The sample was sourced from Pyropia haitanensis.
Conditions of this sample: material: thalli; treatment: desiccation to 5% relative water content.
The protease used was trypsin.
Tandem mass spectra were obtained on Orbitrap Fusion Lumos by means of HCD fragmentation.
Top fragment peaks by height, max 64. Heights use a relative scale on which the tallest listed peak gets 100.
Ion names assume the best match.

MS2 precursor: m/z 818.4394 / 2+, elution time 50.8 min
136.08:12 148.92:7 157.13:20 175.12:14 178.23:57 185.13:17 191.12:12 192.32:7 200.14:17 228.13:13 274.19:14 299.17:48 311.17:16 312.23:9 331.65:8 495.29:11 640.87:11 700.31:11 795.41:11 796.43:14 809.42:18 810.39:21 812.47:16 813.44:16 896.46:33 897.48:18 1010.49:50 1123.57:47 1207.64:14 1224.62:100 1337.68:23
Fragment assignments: y11 (1224.62), y9 (1010.49), b3 (299.17), y10 (1123.57), y8 (896.46), y12 (1337.68), a2 (157.13), y7 (809.42), internal IN-CO (200.14), b2 (185.13), y1 (175.12), internal IN (228.13), b5-H2O (495.29)
Putative peptide: AINITLNSFGTELSR (99%)
Mods: none
Elemental formula: C71H118N20O24
Monoisotopic mass: 1634.8628 Da
Explained intensity: 60%
Precursor neutral mass: 1634.864 Da
Residues the ladder does not order: A1-I2, F9-S14